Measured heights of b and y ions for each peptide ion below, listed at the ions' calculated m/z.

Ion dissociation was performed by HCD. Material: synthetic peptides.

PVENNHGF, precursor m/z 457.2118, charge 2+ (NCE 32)
166.086|22.0 (y1)
197.128|58.0 (b2)
223.108|16.0 (y2)
326.171|12.0 (b3)
346.162|28.0 (b6^2)
360.167|68.0 (y3)
374.672|22.0 (b7^2)
474.210|23.0 (y4)
554.257|25.0 (b5)
588.253|32.0 (y5)
717.295|100.0 (y6)
816.363|92.0 (y7)

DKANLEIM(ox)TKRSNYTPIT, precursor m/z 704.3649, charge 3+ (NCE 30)
120.066|39.1 (y1)
233.150|6.2 (y2)
244.129|31.2 (b2)
315.166|20.3 (b3)
330.202|81.2 (y3)
429.209|9.4 (b4)
431.250|9.4 (y4)
516.755|18.8 (b9^2)
542.293|9.4 (b5)
671.336|14.1 (b6)
759.391|6.2 (b13^2)
784.420|10.9 (b7)
840.922|10.9 (b14^2)
841.943|9.4 (y14^2)
891.446|100.0 (b15^2)
898.964|9.4 (y15^2)
934.483|26.6 (y16^2)
939.973|7.8 (b16^2)
996.515|21.9 (b17^2)
1032.503|15.6 (b9)

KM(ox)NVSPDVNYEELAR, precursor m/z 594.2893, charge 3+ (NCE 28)
175.119|10.0 (y1)
246.156|14.0 (y2)
276.138|1.0 (b2)
288.644|8.0 (b5^2)
337.171|1.0 (b6^2)
359.240|24.0 (y3)
390.181|1.0 (b3)
390.698|11.0 (y6^2)
394.684|7.0 (b7^2)
444.218|7.0 (b8^2)
447.719|3.0 (y7^2)
488.283|69.0 (y4)
489.249|24.0 (b4)
501.240|8.0 (b9^2)
576.281|54.0 (b5)
582.771|12.0 (b10^2)
603.293|17.0 (y10^2)
617.325|100.0 (y5)
646.810|5.0 (y11^2)
647.293|1.0 (b11^2)
711.814|1.0 (b12^2)
780.389|79.0 (y6)
788.361|99.0 (b7)
887.429|34.0 (b8)
894.432|73.0 (y7)
993.500|8.0 (y8)
1001.472|33.0 (b9)
1108.527|5.0 (y9)
1205.580|5.0 (y10)

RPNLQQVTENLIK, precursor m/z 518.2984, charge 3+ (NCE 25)
147.113|7.0 (y1)
241.148|3.0 (b4^2)
254.161|14.0 (b2)
260.197|4.0 (y2)
305.177|19.0 (b5^2)
359.211|7.0 (y6^2)
368.204|18.0 (b3)
369.206|35.0 (b6^2)
408.745|4.0 (y7^2)
418.741|11.0 (b7^2)
469.264|8.0 (b8^2)
472.774|1.0 (y8^2)
481.288|23.0 (b4)
487.324|7.0 (y4)
590.807|4.0 (b10^2)
609.347|37.0 (b5)
616.366|15.0 (y5)
647.349|5.0 (b11^2)
717.414|100.0 (y6)
737.405|47.0 (b6)
816.483|41.0 (y7)
836.474|6.0 (b7)
944.541|23.0 (y8)

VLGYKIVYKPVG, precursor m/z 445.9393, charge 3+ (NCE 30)
175.108|4.0 (y2)
213.160|35.0 (b2)
270.181|4.0 (b3)
272.160|100.0 (y3)
400.255|23.0 (y4)
433.245|2.0 (b4)
452.287|28.0 (y8^2)
532.829|2.0 (b9^2)
533.818|5.0 (y9^2)
561.340|20.0 (b5)
562.329|51.0 (y10^2)
563.319|33.0 (y5)
581.355|4.0 (b10^2)
618.871|44.0 (y11^2)
662.387|38.0 (y6)
674.424|16.0 (b6)
775.471|31.0 (y7)
903.566|6.0 (y8)

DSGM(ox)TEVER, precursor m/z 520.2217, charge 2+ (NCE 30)
175.119|35.0 (y1)
203.066|17.0 (b2)
260.088|17.0 (b3)
304.162|17.0 (y2)
390.681|9.0 (y6^2)
403.230|28.0 (y3)
407.123|12.0 (b4)
419.192|4.0 (y7^2)
462.708|3.0 (y8^2)
532.273|41.0 (y4)
633.320|100.0 (y5)
780.356|15.0 (y6)
837.377|34.0 (y7)

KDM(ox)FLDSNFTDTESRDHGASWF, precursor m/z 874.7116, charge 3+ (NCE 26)
166.086|26.9 (y1)
244.129|7.7 (b2)
352.166|38.5 (y2)
391.165|7.7 (b3)
531.741|7.7 (y9^2)
538.233|7.7 (b4)
557.747|3.8 (b9^2)
567.256|7.7 (y5)
608.271|3.8 (b10^2)
646.786|30.8 (y11^2)
651.317|11.5 (b5)
704.315|11.5 (y6)
754.824|7.7 (y13^2)
766.344|23.1 (b6)
853.376|100.0 (b7)
928.895|19.2 (y16^2)
959.910|19.2 (b16^2)
967.419|11.5 (b8)
975.443|7.7 (y8)
986.409|19.2 (y17^2)
1028.439|23.1 (b17^2)
1042.951|15.4 (y18^2)
1056.950|11.5 (b18^2)
1062.475|19.2 (y9)
1092.469|38.5 (b19^2)
1116.485|15.4 (y19^2)
1135.985|30.8 (b20^2)
1190.003|11.5 (y20^2)
1215.535|15.4 (b10)
1247.516|23.1 (y21^2)

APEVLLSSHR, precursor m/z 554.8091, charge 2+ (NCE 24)
169.097|20.0 (b2)
175.119|9.0 (y1)
298.140|31.0 (b3)
312.178|6.0 (y2)
356.709|1.0 (y6^2)
397.208|34.0 (b4)
399.210|14.0 (y3)
406.243|4.0 (y7^2)
470.764|17.0 (y8^2)
486.242|53.0 (y4)
510.292|30.0 (b5)
519.291|100.0 (y9^2)
599.326|65.0 (y5)
623.376|19.0 (b6)
710.408|4.0 (b7)
712.410|71.0 (y6)
811.478|32.0 (y7)
934.499|4.0 (b9)
940.521|31.0 (y8)
1037.574|2.0 (y9)

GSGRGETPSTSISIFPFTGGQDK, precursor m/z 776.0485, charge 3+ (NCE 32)
147.113|16.0 (y1)
425.209|13.0 (y8^2)
498.743|14.0 (y9^2)
504.241|8.0 (y5)
509.233|11.0 (b11^2)
565.775|5.0 (b12^2)
605.289|15.0 (y6)
609.291|12.0 (b13^2)
645.295|18.0 (b7)
739.368|6.0 (b15^2)
752.357|17.0 (y7)
829.380|6.0 (b9)
849.410|100.0 (y8)
996.479|53.0 (y9)
1017.460|12.0 (b11)
1109.563|10.0 (y10)
1130.544|6.0 (b12)
1196.595|26.0 (y11)

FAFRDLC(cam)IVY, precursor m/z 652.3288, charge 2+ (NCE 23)
182.081|22.0 (y1)
219.113|2.0 (b2)
281.150|39.0 (y2)
394.234|3.0 (y3)
455.716|30.0 (b7^2)
512.258|75.0 (b8^2)
522.282|2.0 (b4)
554.264|3.0 (y4)
561.792|38.0 (b9^2)
750.393|7.0 (b6)
910.424|33.0 (b7)
1023.508|100.0 (b8)
1085.545|2.0 (y8)
1122.576|25.0 (b9)

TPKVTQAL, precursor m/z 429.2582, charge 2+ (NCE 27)
132.102|100.0 (y1)
199.108|8.0 (b2)
203.139|57.0 (y2)
264.163|3.0 (b5^2)
327.203|11.0 (b3)
328.192|27.0 (b6^2)
331.198|2.0 (y3)
363.711|10.0 (b7^2)
378.734|13.0 (y7^2)
426.271|16.0 (b4)
527.319|12.0 (b5)
655.377|79.0 (b6)
659.409|7.0 (y6)
726.414|79.0 (b7)
756.461|10.0 (y7)

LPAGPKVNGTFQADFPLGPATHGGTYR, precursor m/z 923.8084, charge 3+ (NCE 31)
175.119|9.8 (y1)
211.144|11.5 (b2)
282.181|4.9 (b3)
339.203|4.9 (b4)
345.670|3.3 (y6^2)
396.193|3.3 (y7^2)
480.238|22.9 (y9^2)
496.251|6.6 (y4)
508.749|42.6 (y10^2)
541.803|1.6 (b11^2)
553.273|22.9 (y5)
564.350|3.3 (b6)
565.291|8.2 (y11^2)
605.833|14.8 (b12^2)
613.817|82.0 (y12^2)
641.351|6.6 (b13^2)
663.419|1.6 (b7)
687.352|31.2 (y13^2)
690.332|24.6 (y6)
698.865|50.8 (b14^2)
772.399|9.8 (b15^2)
777.462|1.6 (b8)
791.379|13.1 (y7)
820.925|3.3 (b16^2)
834.483|3.3 (b9)
862.417|4.9 (y8)
935.531|11.5 (b10)
959.469|62.3 (y9)
1016.491|67.2 (y10)
1082.599|13.1 (b11)
1129.575|26.2 (y11)
1210.658|8.2 (b12)
1226.628|100.0 (y12)
1281.695|1.6 (b13)
1373.696|9.8 (y13)
1396.722|16.4 (b14)
1488.723|6.6 (y14)
1543.790|16.4 (b15)
1559.760|4.9 (y15)

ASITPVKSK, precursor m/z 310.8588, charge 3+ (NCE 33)
147.113|100.0 (y1)
159.076|16.0 (b2)
234.145|68.0 (y2)
279.684|50.0 (y5^2)
330.208|4.0 (y6^2)
362.240|72.0 (y3)
430.266|9.0 (y8^2)
461.308|33.0 (y4)
558.361|94.0 (y5)
659.409|32.0 (y6)